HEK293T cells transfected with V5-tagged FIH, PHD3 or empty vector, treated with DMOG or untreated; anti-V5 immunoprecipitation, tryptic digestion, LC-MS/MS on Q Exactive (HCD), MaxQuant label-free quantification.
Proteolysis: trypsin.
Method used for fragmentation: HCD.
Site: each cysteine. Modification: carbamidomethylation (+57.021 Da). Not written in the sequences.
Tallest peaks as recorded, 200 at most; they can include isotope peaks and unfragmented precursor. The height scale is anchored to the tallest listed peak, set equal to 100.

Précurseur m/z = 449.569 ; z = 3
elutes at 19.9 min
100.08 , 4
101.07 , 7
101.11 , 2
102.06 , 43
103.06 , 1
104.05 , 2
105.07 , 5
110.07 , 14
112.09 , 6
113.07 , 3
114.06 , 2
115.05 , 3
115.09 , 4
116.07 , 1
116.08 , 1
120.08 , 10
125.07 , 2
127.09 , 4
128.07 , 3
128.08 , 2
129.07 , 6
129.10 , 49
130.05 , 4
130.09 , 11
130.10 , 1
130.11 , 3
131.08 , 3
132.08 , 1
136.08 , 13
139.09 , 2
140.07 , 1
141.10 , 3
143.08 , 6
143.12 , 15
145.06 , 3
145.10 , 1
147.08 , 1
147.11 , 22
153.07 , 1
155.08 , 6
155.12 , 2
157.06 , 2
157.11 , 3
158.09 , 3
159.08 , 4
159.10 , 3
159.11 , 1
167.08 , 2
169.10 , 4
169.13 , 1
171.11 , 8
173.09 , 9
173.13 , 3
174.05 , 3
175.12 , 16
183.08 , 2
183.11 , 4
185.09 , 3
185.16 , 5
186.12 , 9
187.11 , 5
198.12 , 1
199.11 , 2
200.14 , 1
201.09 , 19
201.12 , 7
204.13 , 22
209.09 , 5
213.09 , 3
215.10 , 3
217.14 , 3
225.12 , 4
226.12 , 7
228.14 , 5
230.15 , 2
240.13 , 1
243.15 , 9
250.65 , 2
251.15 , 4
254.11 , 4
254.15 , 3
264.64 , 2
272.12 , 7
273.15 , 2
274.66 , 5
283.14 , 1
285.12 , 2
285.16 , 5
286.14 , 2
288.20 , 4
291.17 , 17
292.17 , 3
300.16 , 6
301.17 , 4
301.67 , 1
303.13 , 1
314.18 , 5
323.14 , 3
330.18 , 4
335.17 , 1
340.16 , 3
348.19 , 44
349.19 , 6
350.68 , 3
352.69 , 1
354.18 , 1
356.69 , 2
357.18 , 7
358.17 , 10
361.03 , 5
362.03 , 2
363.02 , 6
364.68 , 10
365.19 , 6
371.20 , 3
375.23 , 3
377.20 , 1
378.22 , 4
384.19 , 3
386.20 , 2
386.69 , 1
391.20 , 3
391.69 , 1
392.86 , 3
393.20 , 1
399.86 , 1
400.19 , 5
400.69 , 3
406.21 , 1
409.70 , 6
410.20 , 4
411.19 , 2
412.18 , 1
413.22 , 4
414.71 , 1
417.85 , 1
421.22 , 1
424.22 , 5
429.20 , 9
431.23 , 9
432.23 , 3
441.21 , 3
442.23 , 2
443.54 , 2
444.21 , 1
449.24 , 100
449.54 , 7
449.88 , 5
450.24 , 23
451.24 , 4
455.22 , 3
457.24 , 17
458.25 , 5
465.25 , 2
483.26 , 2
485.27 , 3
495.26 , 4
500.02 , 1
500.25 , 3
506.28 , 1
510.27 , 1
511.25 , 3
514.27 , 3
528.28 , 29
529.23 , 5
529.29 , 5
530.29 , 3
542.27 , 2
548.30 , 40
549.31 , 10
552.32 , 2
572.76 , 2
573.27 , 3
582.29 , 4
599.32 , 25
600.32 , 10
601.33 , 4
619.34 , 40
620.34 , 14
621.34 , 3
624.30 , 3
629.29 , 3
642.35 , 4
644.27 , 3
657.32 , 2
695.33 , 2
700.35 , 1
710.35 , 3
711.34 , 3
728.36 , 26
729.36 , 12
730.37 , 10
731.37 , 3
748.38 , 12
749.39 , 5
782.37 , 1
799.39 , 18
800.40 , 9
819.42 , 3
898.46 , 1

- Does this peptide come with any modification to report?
  None.

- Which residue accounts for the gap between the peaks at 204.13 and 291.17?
  gap=87.04; residue=serine (S); residue mass=87.03

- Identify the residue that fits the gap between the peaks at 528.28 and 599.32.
  That is a gap of 71.04, so it matches alanine (A) (residue mass 71.04).

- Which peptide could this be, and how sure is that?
  NKDVAAEAVTGSGK (confidence 99%)

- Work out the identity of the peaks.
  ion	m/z
y1	147.11
y2	204.13
y3	291.17
y4	348.19
y5^2	225.12
y6	548.30
y6^2	274.66
y7	619.34
y8	748.38
y9	819.42
b2	243.15
b3	358.17
b4	457.24
b5	528.28
b5^2	264.64
b6	599.32
b6^2	300.16
b7	728.36
b7^2	364.68
b8	799.39
b9	898.46
y1-H2O	129.10
y1-NH3	130.09
y2-H2O	186.12
y2-NH3	187.11
y3-H2O	273.15
y5-H2O	431.23
b2-NH3	226.12
b2-H2O^2	113.07
b3-H2O	340.16
b5-H2O	510.27
b5-NH3	511.25
b6-NH3	582.29
b7-H2O	710.35
b8-NH3	782.37
b8-H2O^2	391.20
b8-NH3^2	391.69
a3	330.18
internal AA-CO	115.09
internal TG-CO	131.08
internal AA	143.08
internal VA-CO	143.12
internal GS	145.06
internal TG	159.08
internal VA	171.11
internal AE-CO	173.09
internal VT-CO	173.13
internal AE-H2O	183.08
internal VT-H2O	183.11
internal AE	201.09
internal VT	201.12
internal DV	215.10
internal AAE-H2O	254.11
internal AAE	272.12
internal DVA	286.14
internal TGSG	303.13
internal DVAA	357.18
Imm-K	101.11
Imm-E	102.06
Imm-E M+1	103.06
y3 M+1	292.17
y4 M+1	349.19
b7^2 M+1	365.19
y5-H2O M+1	432.23
b4 M+1	458.25
y6 M+1	549.31
b6 M+1	600.32
b6 M+2	601.33
y7 M+1	620.34
y7 M+2	621.34
b7 M+1	729.36
b7 M+2	730.37
b7 M+3	731.37
y8 M+1	749.39
b8 M+1	800.40

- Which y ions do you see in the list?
  y1, y2, y3, y4, y5, y6, y7, y8 and y9.